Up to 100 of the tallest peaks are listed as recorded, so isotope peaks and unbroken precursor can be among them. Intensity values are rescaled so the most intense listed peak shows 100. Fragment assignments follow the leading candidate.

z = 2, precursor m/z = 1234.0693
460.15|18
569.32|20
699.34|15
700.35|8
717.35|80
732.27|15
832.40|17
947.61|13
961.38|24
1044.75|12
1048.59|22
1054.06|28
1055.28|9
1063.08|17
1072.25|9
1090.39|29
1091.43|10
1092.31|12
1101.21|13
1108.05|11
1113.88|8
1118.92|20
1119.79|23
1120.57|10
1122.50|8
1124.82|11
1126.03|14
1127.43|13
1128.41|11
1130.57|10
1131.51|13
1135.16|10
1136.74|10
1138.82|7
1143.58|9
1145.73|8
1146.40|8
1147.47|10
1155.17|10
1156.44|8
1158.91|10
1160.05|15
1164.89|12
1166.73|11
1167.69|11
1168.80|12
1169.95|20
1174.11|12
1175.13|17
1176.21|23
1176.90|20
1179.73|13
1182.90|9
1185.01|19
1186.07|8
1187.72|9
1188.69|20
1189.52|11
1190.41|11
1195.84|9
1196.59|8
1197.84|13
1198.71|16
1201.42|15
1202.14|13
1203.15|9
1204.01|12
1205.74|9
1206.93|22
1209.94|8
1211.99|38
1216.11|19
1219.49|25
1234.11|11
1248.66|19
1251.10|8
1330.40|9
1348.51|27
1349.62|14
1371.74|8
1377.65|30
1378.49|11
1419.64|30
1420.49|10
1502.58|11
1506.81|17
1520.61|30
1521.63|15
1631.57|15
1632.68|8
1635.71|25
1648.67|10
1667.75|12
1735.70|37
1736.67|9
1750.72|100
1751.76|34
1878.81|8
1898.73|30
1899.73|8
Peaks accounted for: 460.15 [y4], 717.35 [y6 +QE], 832.40 [y7 +D], 961.38 [y8 +E], 1090.39 [y9 +E], 1219.49 [y10 +E], 1348.51 [y11 +E], 1419.64 [y12 +A], 1520.61 [y13 +T], 1648.67 [y14 +Q], 1735.70 [y15 +S], 1898.73 [y16 +Y], 1063.08 [y18(2+) +PE], 569.32 [b3 +[TMT6plex]-LPE], 732.27 [b4 +Y], 947.61 [b6 +SQ], 1048.59 [b7 +T], 1248.66 [b9 +AE], 1377.65 [b10 +E], 1506.81 [b11 +E], 1635.71 [b12 +E], 1750.72 [b13 +D], 1878.81 [b14 +Q], 699.34 [y6-H2O], 1502.58 [y13-H2O], 1091.43 [y9 M+1], 1349.62 [y11 M+1], 1378.49 [b10 M+1], 1420.49 [y12 M+1], 1521.63 [y13 M+1], 1736.67 [y15 M+1], 1751.76 [b13 M+1], 1899.73 [y16 M+1]
Ranked matches: {"[TMT6plex]-LPEYSQTAEEEEDQETPSR": "almost certain"}
Error: +0.1 ppm; Bond coverage: 14 of 18; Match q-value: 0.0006; Protein's organism: Mus musculus; Measured neutral mass: 2466.124 Da; Residues the ladder does not order: P2-E3, T16-R19

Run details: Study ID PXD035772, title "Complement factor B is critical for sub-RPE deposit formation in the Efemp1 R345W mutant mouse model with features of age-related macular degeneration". The sample originates from Mus musculus. The study tests whether alternative complement pathway factor B (Cfb) is needed for sub-RPE deposit formation in Efemp1 R345W knock-in mice, a model with features of age-related macular degeneration. Eye proteomes from aged mice of different genotypes were compared by TMT11 multiplexed quantitative proteomics. All runs are fractions of one pooled labelled sample. The digesting enzyme was trypsin. MS2 spectra: CID, acquired on Orbitrap Fusion Lumos. Fragments were measured at unit resolution, so match them within 0.5 m/z.